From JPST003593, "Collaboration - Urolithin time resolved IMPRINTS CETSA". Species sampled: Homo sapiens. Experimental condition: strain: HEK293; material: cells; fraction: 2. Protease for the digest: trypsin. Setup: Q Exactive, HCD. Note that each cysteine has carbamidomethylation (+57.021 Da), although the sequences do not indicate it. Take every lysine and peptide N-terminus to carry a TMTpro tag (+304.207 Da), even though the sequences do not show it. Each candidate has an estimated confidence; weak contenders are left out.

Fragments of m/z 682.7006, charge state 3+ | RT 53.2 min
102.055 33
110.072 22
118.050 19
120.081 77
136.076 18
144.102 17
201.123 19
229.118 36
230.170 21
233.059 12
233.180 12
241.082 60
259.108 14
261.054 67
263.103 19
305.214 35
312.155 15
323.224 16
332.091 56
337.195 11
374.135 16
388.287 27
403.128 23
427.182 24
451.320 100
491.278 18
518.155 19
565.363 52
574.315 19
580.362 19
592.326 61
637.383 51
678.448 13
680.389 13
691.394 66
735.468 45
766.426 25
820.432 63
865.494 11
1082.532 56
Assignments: 451.32 (y1), 120.08 (imm(F)), 691.39 (b4), 820.43 (b5), 592.33 (b3), 1082.53 (b7), 637.38 (y3), 229.12 (internal VE), 305.21 (intact tag), 102.06 (imm(E)), 766.43 (y4), 574.32 (b3-H2O), 263.10 (internal FD), 580.36 (y2), 201.12 (internal TV), 491.28 (b2), 865.49 (y5)
Candidate sequences:
1. GETVEFDVVEGEK (0.99)
Theoretical neutral mass: 2045.0814 Da | Mass error: -0.7 ppm | Share of listed intensity explained: 54% | Bond coverage: 10 of 12 | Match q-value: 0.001 | Specificity: one end was not made by the enzyme | Order taken from the database: G1-E2, F6-D7